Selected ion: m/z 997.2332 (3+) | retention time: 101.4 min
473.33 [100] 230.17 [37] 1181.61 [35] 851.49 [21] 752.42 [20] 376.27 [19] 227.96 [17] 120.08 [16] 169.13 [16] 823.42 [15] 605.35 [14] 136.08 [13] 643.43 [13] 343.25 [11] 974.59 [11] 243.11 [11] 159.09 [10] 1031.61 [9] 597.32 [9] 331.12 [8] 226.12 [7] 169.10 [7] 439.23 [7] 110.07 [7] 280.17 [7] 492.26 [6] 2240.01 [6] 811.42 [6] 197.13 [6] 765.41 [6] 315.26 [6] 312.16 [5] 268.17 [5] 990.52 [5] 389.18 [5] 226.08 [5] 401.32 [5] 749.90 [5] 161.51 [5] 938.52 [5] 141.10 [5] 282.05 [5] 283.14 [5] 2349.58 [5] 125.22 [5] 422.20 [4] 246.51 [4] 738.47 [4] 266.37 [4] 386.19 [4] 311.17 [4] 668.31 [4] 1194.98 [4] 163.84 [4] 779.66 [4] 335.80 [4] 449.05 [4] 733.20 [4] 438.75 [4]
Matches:
1. [TMT6plex]-DFLFVSQDPVNQLLLGPAYGIPK[TMT6plex]	confident
Theoretical neutral mass: 2988.6730 Da
Mass error: +1.6 ppm
Intensity explained: 67%
Organism: Drosophila melanogaster
Residues whose order the peaks leave open: D1-F2, Q7-D8, P9-L15, P17-Y19, G20-I21
Fragment assignments: 376.27 -> y(1), 473.33 -> y(2), 643.43 -> y(4), 974.59 -> y(7), 1031.61 -> y(8), 492.26 -> b(2), 605.35 -> b(3), 752.42 -> b(4), 851.49 -> b(5), 938.52 -> b(6), 1181.61 -> b(8), 141.10 -> int(PA-28), 169.10 -> int(PA), 169.13 -> int(PV-28), 197.13 -> int(PV), 226.12 -> int(GPA), 243.11 -> int(NQ), 268.17 -> int(LGP), 311.17 -> int(PVN), 312.16 -> int(DPV), 331.12 -> int(SQD), 389.18 -> int(GPAY), 439.23 -> int(PVNQ), 120.08 -> imm F, 136.08 -> imm Y, 230.17 -> intact tag

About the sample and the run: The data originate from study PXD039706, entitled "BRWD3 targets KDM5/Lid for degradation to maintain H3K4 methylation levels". Taxon: Drosophila melanogaster. Protease used: trypsin. Acquisition details: instrument Orbitrap Fusion, fragmentation HCD.